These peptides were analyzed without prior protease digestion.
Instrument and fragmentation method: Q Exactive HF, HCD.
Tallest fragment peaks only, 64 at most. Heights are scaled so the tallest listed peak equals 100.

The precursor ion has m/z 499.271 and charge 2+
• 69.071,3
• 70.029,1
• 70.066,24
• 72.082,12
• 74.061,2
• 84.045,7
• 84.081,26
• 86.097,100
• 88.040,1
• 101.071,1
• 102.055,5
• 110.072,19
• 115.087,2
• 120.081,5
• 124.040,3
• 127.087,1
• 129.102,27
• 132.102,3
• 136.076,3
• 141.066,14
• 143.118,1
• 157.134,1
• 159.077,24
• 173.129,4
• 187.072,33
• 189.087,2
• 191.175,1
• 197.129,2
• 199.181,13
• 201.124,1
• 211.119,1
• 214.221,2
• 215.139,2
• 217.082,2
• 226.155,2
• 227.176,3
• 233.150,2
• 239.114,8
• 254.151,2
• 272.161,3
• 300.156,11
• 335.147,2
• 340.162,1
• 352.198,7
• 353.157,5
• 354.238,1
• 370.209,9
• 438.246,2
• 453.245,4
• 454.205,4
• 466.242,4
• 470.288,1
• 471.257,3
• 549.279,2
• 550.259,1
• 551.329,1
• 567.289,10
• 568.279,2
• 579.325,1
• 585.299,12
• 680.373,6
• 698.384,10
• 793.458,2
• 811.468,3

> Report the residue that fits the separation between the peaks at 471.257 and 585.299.
Observed 114.042, residue mass 114.043, matched to asparagine (N).

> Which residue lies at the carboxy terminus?
Leucine or isoleucine (L/I).

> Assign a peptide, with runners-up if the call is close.
GEIINTHTL
Certainty: 0.99
Other possibilities: none in contention

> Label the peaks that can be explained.
immonium L/I: 86.097
b2: 187.072
a2: 159.077
immonium H: 110.072
internal II-CO: 199.181
y5: 585.299
b3: 300.156
y6: 698.384
y5-H2O: 567.289
y3: 370.209
internal TH: 239.114
y3-H2O: 352.198
immonium E-H2O: 84.045
y6-H2O: 680.373
internal NTH: 353.157
immonium E: 102.055
internal INTH: 466.242
y4-H2O: 453.245
internal NTHT: 454.205
internal II: 227.176
y4: 471.257
y7: 811.468
a3: 272.161
y1: 132.102
y2-H2O: 215.139
y7-H2O: 793.458
immonium T: 74.061
y2: 233.150
internal NTH-H2O: 335.147
internal TH-CO: 211.119
internal THT: 340.162

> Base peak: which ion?
The signal at m/z 86.097 is annotated immonium L/I: the immonium ion of leucine or isoleucine.

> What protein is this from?
Ras GTPase-activating-like protein IQGAP1 (IQGAP1, P46940), residues 1300 to 1308.

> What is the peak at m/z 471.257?
m/z 471.257 is identified as y4, representing the last 4 residues (THTL), charge 1+.